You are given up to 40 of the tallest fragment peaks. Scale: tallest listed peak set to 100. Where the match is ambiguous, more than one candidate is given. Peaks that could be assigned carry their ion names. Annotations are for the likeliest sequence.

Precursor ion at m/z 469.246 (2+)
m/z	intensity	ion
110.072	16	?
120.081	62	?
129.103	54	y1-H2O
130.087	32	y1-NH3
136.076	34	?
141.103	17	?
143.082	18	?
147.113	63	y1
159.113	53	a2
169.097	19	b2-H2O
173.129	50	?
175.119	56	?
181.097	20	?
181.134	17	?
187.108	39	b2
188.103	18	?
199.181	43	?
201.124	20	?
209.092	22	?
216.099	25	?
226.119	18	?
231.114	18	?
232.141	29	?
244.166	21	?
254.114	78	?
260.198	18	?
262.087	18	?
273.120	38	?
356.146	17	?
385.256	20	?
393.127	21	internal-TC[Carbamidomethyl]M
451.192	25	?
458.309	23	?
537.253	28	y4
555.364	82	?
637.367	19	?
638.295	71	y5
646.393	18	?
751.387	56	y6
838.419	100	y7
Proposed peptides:
1. VSITC[Carbamidomethyl]MVK (secure, 99%)
Modified residues: carbamidomethylation on C5
Explained intensity: 38%
Cleavages seen: 5 of 7
Order not shown by the fragments: C5-V7

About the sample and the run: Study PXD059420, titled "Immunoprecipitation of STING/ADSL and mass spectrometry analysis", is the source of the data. The sample derives from Homo sapiens. Anti-Flag immunoprecipitation with Flag peptide elution, SDS-PAGE with Coomassie staining, in-gel trypsin digestion (GluC for the kinase assay), LC-MS/MS on an Orbitrap Elite. Sample conditions: strain: BT-549; material: cells; genotype: Flag-STING expression; treatment: anti-Flag immunoprecipitation. The proteins underwent trypsin digestion. The measurements used LTQ Orbitrap Elite as the mass spectrometer and HCD for fragmentation.